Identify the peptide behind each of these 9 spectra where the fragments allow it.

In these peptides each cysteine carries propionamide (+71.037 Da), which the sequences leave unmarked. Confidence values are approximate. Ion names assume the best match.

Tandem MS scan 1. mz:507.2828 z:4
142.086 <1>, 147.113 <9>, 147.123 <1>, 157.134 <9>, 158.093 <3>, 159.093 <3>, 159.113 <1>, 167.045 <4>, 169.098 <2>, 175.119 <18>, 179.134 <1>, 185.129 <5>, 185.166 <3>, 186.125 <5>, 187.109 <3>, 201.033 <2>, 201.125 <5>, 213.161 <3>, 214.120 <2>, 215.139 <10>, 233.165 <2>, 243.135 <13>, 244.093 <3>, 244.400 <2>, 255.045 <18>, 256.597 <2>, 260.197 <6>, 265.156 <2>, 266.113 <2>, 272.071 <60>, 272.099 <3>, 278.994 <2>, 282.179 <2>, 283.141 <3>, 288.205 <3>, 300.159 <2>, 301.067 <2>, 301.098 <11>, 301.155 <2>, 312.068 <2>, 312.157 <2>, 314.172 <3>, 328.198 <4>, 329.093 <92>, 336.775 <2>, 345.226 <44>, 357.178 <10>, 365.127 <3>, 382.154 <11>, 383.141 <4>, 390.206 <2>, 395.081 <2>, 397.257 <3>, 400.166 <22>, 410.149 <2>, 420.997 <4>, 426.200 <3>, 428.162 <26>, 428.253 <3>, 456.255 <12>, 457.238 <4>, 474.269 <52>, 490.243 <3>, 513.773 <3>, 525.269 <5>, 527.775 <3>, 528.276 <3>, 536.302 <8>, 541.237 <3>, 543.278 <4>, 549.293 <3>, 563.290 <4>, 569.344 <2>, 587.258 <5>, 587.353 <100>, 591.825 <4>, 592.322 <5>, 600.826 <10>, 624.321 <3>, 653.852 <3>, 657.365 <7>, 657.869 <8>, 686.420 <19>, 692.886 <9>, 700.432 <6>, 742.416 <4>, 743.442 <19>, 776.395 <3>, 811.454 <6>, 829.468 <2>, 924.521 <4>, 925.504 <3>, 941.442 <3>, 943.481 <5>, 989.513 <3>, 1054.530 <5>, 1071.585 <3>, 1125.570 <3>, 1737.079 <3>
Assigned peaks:
147.113 → y1
260.197 → y2
397.257 → y3
924.521 → y7
536.302 → y8²⁺
600.826 → y9²⁺
657.365 → y10²⁺
692.886 → y11²⁺
742.416 → y12²⁺
243.135 → b2
357.178 → b3
543.278 → b5
525.269 → b5-H2O
215.139 → a2
657.869 → y10²⁺ isotope
Peptide call: LENVSVALEFLEREHIK
Estimated probability: 90%
Mass error: +6.2 ppm
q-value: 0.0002
Protein's organism: Homo sapiens

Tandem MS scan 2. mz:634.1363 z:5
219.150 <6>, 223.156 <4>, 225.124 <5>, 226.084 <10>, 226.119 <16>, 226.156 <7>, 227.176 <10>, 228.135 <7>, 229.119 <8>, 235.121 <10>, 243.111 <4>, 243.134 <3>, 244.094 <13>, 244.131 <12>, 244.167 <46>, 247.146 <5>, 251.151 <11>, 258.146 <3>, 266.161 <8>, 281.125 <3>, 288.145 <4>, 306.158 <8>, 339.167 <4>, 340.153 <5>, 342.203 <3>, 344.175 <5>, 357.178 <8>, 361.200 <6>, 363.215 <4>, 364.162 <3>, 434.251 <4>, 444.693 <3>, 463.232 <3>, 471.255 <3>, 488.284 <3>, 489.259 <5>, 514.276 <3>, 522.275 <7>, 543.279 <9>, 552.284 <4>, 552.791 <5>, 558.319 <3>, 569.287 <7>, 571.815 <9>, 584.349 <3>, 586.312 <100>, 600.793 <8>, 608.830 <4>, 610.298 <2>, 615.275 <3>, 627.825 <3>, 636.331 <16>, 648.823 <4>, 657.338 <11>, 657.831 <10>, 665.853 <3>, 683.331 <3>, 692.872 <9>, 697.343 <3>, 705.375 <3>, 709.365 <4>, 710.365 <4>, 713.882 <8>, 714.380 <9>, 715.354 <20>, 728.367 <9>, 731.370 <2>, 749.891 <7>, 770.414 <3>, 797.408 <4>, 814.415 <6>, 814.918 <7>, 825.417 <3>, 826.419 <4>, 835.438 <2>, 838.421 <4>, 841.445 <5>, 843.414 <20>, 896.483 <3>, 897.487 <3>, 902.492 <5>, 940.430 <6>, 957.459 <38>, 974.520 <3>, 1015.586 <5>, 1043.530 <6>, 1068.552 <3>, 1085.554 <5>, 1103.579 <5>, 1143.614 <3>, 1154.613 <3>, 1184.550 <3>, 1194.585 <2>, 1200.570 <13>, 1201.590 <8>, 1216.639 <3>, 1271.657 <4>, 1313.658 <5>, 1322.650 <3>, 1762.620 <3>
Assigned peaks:
361.200 → y2
489.259 → y3
586.312 → y4
715.354 → y5
843.414 → y6
957.459 → y7
1085.554 → y8
543.279 → y8²⁺
1200.570 → y9
600.793 → y9²⁺
1313.658 → y10
657.338 → y10²⁺
713.882 → y11²⁺
770.414 → y12²⁺
306.158 → b3
434.251 → b4
797.408 → b7
896.483 → b8
1043.530 → b9
522.275 → b9²⁺
571.815 → b10²⁺
1271.657 → b11
636.331 → b11²⁺
692.872 → b12²⁺
749.891 → b13²⁺
814.415 → b14²⁺
344.175 → y2-NH3
569.287 → y4-NH3
697.343 → y5-H2O
940.430 → y7-NH3
648.823 → y10-NH3²⁺
705.375 → y11-NH3²⁺
826.419 → y13-NH3²⁺
288.145 → b3-H2O
514.276 → b5-NH3
627.825 → b11-NH3²⁺
219.150 → internal-VF-CO
225.124 → internal-EL-H2O
226.084 → internal-NE-H2O
226.119 → internal-PQ
226.156 → internal-KP
227.176 → internal-LL
228.135 → internal-LN
229.119 → internal-EV
235.121 → internal-PH
243.111 → internal-NQ
243.134 → internal-EL
244.094 → internal-NE
244.131 → internal-DK
247.146 → internal-VF
266.161 → internal-HK
339.167 → internal-ELN-H2O
342.203 → internal-VEL
357.178 → internal-ELN
363.215 → internal-PHK
364.162 → internal-PHE
463.232 → internal-PHEV
471.255 → internal-LDKN
610.298 → internal-PHEVF
709.365 → internal-PHEVFV
714.380 → y11²⁺ isotope
814.918 → b14²⁺ isotope
897.487 → b8 isotope
Peptide call: APHKPHEVFVELNELLLDKNQEPQWR
Estimated probability: 99%
Mass error: +2.9 ppm
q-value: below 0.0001
Protein's organism: Homo sapiens

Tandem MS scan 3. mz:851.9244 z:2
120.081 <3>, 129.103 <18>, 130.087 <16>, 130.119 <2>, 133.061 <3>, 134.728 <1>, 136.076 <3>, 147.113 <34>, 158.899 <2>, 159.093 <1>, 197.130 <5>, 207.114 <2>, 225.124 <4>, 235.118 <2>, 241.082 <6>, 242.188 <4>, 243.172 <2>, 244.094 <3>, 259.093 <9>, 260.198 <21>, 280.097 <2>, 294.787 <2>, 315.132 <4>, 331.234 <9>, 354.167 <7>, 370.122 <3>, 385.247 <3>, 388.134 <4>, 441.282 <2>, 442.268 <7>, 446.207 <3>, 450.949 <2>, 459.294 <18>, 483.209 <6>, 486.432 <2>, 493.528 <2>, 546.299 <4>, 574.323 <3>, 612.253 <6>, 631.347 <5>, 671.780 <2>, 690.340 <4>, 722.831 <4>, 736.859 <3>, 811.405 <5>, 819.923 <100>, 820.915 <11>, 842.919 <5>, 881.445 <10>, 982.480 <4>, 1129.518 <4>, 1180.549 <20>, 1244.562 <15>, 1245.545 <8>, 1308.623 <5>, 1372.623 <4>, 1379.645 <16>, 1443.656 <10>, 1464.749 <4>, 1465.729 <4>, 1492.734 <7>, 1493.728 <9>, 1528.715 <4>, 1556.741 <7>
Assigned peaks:
147.113 → y1
260.198 → y2
331.234 → y3
459.294 → y4
574.323 → y5
546.299 → y9²⁺
225.124 → b2
354.167 → b3
483.209 → b4
612.253 → b5
881.445 → b7
982.480 → b8
1129.518 → b9
1244.562 → b10
1372.623 → b11
1443.656 → b12
1556.741 → b13
129.103 → y1-H2O
130.087 → y1-NH3
242.188 → y2-H2O
243.172 → y2-NH3
441.282 → y4-H2O
442.268 → y4-NH3
207.114 → b2-H2O
1180.549 → b10-CH4SO
1379.645 → b12-CH4SO
1492.734 → b13-CH4SO
197.130 → a2
819.923 → precursor-CH4SO²⁺
842.919 → precursor-H2O²⁺
241.082 → internal-EE-H2O
244.094 → internal-DQ
259.093 → internal-EE
315.132 → internal-DQA
388.134 → internal-EEE
1493.728 → b13-CH4SO isotope
Peptide call: [Gln->pyro-Glu]-QLEEELRTM[Oxidation]DQALK
Estimated probability: 99%
Mass error: +5.8 ppm
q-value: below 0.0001

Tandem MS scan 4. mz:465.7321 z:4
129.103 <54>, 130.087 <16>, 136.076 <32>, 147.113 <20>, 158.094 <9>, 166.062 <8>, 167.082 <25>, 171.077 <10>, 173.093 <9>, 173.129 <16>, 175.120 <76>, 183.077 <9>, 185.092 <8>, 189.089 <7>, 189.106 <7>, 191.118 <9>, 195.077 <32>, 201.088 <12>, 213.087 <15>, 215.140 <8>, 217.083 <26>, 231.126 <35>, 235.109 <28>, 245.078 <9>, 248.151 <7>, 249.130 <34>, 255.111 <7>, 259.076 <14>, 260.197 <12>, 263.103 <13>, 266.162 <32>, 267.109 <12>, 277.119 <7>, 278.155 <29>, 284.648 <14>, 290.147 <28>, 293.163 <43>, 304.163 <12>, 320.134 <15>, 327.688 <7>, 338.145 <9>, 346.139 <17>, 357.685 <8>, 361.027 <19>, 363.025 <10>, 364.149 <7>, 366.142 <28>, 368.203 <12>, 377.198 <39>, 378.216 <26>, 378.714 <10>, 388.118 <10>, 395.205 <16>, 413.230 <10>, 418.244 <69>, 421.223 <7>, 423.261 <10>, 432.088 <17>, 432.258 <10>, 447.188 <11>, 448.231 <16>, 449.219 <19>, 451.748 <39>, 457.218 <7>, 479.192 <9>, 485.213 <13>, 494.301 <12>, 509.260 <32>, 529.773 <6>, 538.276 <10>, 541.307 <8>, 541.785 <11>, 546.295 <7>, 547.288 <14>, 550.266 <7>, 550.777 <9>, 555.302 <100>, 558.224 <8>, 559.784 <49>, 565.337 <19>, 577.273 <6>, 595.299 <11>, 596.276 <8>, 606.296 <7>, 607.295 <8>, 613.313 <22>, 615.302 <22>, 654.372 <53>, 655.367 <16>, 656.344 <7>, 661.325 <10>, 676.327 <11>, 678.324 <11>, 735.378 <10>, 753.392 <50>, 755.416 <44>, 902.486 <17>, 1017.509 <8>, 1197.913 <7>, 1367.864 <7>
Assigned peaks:
175.120 → y1
290.147 → y2
418.244 → y3
555.302 → y4
278.155 → y4²⁺
654.372 → y5
327.688 → y5²⁺
755.416 → y6
378.216 → y6²⁺
902.486 → y7
451.748 → y7²⁺
1017.509 → y8
509.260 → y8²⁺
559.784 → y9²⁺
266.162 → b2
395.205 → b3
613.313 → b5
158.094 → y1-NH3
538.276 → y4-NH3
550.777 → y9-H2O²⁺
615.302 → y10-H2O²⁺
248.151 → b2-H2O
377.198 → b3-H2O
448.231 → b4-H2O
449.219 → b4-NH3
595.299 → b5-H2O
173.093 → internal-EA-CO
183.077 → internal-EA-H2O
189.089 → internal-TD-CO
201.088 → internal-EA
217.083 → internal-TD
235.109 → internal-DF-CO
263.103 → internal-DF
267.109 → internal-HE
277.119 → internal-FE
320.134 → internal-HEA-H2O
338.145 → internal-HEA
346.139 → internal-TDF-H2O
364.149 → internal-TDF
485.213 → internal-HEAF
Peptide call: KHEAFETDFTVHKDR
Estimated probability: 99%
Mass error: +1.7 ppm
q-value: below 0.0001
Protein's organism: Homo sapiens

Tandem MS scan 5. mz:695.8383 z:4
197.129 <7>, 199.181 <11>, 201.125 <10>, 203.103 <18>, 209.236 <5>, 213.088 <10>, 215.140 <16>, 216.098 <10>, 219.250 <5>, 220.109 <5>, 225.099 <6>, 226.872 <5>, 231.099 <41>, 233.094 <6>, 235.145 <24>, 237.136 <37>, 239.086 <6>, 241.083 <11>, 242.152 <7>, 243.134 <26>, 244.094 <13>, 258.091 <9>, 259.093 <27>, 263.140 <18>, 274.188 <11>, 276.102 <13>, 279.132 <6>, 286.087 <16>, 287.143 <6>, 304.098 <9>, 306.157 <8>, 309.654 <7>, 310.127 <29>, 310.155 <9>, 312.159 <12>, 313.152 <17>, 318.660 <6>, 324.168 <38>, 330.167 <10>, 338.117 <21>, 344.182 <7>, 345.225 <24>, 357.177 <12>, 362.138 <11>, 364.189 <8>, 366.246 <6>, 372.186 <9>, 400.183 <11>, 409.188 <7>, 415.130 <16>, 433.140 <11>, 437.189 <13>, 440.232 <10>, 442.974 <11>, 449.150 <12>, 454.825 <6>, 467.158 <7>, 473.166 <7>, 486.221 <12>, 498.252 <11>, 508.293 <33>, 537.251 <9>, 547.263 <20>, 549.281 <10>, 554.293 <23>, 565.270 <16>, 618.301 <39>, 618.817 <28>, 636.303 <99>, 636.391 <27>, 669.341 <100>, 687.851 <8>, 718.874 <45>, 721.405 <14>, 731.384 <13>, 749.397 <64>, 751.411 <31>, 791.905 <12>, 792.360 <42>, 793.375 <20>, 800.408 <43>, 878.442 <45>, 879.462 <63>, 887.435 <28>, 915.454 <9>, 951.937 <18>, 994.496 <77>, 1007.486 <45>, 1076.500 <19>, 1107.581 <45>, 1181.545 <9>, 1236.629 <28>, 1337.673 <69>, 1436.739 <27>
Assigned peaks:
274.188 → y2
345.225 → y3
508.293 → y4
636.391 → y5
751.411 → y6
879.462 → y7
440.232 → y7²⁺
994.496 → y8
1107.581 → y9
554.293 → y9²⁺
1236.629 → y10
618.817 → y10²⁺
1337.673 → y11
669.341 → y11²⁺
1436.739 → y12
718.874 → y12²⁺
800.408 → y13²⁺
887.435 → y14²⁺
951.937 → y15²⁺
237.136 → b2
324.168 → b3
565.270 → b6
636.303 → b7
318.660 → b7²⁺
749.397 → b8
878.442 → b9
1007.486 → b10
1181.545 → b11
791.905 → y13-NH3²⁺
306.157 → b3-H2O
547.263 → b6-H2O
618.301 → b7-H2O
309.654 → b7-H2O²⁺
731.384 → b8-H2O
721.405 → a8
201.125 → internal-VT
203.103 → internal-TE-CO
213.088 → internal-TE-H2O
215.140 → internal-LE-CO
216.098 → internal-SGA
225.099 → internal-HS
231.099 → internal-TE
235.145 → internal-YV-CO
241.083 → internal-EE-H2O
242.152 → internal-GAL
243.134 → internal-LE
244.094 → internal-DQ
259.093 → internal-EE
263.140 → internal-YV
276.102 → internal-EC-CO
286.087 → internal-EC-H2O
304.098 → internal-EC
312.159 → internal-VTE-H2O
313.152 → internal-PSGA
330.167 → internal-VTE
338.117 → internal-CY
344.182 → internal-TEI
357.177 → internal-IDQ
364.189 → internal-YVT
372.186 → internal-QDK
415.130 → internal-EEC-H2O
433.140 → internal-EEC
437.189 → internal-CYV
449.150 → internal-ECY-H2O
467.158 → internal-ECY
486.221 → internal-EIDQ
Peptide call: VHSPSGALEECYVTEIDQDKYAVR
Estimated probability: 99%
Mass error: +4.2 ppm
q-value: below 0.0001
Protein's organism: Homo sapiens

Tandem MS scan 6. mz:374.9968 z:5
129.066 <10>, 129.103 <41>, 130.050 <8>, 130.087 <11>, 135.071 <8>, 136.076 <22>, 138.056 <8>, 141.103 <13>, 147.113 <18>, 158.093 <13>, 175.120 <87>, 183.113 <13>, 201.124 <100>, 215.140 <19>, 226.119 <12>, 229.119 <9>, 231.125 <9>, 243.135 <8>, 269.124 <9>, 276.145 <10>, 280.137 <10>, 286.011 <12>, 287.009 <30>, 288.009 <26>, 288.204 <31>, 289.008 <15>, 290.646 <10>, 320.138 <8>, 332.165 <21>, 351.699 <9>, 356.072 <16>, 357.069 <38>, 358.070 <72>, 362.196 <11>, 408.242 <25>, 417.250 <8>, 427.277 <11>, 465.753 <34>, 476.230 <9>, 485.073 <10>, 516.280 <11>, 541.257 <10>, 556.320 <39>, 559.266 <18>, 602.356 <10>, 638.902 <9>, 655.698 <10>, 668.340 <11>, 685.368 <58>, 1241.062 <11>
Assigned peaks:
175.120 → y1
288.204 → y2
351.699 → y5²⁺
408.242 → y6²⁺
465.753 → y7²⁺
516.280 → y8²⁺
290.646 → b5²⁺
158.093 → y1-NH3
427.277 → y3-NH3
556.320 → y4-NH3
685.368 → y5-NH3
226.119 → b2-NH3
362.196 → b3-H2O
332.165 → internal-AM[Oxidation]I
Peptide call: NKHEAM[Oxidation]ITDLEERLR
Estimated probability: 99%
Mass error: +5.8 ppm
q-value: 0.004
Protein's organism: Homo sapiens

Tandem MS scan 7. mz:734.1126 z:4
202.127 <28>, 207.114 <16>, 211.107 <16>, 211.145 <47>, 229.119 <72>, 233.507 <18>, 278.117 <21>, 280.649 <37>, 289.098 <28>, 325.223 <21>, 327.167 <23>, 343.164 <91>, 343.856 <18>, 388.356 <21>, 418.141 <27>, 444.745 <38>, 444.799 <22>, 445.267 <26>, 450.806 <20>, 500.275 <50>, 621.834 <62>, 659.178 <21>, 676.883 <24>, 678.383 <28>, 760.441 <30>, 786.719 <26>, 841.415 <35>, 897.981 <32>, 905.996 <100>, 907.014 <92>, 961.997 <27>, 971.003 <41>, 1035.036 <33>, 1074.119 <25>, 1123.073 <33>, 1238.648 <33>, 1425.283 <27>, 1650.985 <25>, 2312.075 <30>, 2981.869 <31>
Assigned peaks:
445.267 → y3
280.649 → y4²⁺
621.834 → y10²⁺
678.383 → y11²⁺
905.996 → y15²⁺
1035.036 → y17²⁺
229.119 → b2
343.164 → b3
961.997 → y16-NH3²⁺
211.107 → b2-H2O
418.141 → internal-NCE
Peptide call: DINAYNCEEPTEKLPFPIIDDRNR
Estimated probability: 90%
Mass error: +6.4 ppm
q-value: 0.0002
Protein's organism: Homo sapiens

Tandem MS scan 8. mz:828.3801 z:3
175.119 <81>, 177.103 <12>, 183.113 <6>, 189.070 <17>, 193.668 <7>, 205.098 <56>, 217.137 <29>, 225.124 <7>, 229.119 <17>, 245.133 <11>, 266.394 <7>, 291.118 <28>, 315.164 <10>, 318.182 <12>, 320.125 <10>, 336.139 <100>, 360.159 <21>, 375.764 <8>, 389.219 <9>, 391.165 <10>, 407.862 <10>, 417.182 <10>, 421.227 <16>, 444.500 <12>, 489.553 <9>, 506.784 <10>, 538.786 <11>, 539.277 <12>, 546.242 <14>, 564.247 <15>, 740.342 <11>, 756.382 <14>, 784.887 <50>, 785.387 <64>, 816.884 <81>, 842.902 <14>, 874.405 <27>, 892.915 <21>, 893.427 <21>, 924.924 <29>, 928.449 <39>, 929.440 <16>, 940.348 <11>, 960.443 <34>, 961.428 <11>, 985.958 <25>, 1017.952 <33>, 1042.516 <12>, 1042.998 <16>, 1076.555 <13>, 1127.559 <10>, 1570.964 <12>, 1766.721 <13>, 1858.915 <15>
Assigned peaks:
175.119 → y1
389.219 → y3
1076.555 → y9
538.786 → y9²⁺
816.884 → y15²⁺
874.405 → y16²⁺
924.924 → y17²⁺
960.443 → y18²⁺
1017.952 → y19²⁺
205.098 → b2
336.139 → b3
564.247 → b5
506.784 → y9-CH4SO²⁺
784.887 → y15-CH4SO²⁺
928.449 → y18-CH4SO²⁺
985.958 → y19-CH4SO²⁺
546.242 → b5-H2O
177.103 → a2
189.070 → internal-GM
217.137 → internal-ML-CO
229.119 → internal-LD
245.133 → internal-ML
360.159 → internal-MLD
417.182 → internal-GMLD
785.387 → y15-CH4SO²⁺ isotope
Peptide call: FGMLDATDGPGTEDAALRM[Oxidation]EVDR
Estimated probability: 90%
Mass error: +3.2 ppm
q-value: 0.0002
Protein's organism: Homo sapiens

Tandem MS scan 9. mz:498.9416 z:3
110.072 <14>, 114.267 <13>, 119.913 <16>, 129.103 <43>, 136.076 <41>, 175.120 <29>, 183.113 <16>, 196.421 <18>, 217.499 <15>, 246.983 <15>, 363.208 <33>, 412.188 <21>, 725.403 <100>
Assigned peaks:
175.120 → y1
129.103 → b2²⁺
725.403 → b6
363.208 → b6²⁺
110.072 → imm. H
Peptide call: KKHMISM[Oxidation]HPITR
Estimated probability: 55%
Could also be: KKHM[Oxidation]ISMHPITR, probability 35%
Positional isomers that this scan does not fully resolve.
Protein's organism: Homo sapiens

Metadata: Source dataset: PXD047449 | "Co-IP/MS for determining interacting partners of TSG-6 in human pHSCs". Sample from Homo sapiens. Experimental condition: material: primary hepatic stellate cells; treatment: vehicle (PBS); time: 2 h; extract: anti-His tag co-immunoprecipitation. Cleavage enzyme: trypsin. Spectra from Orbitrap Fusion, fragmentation method HCD.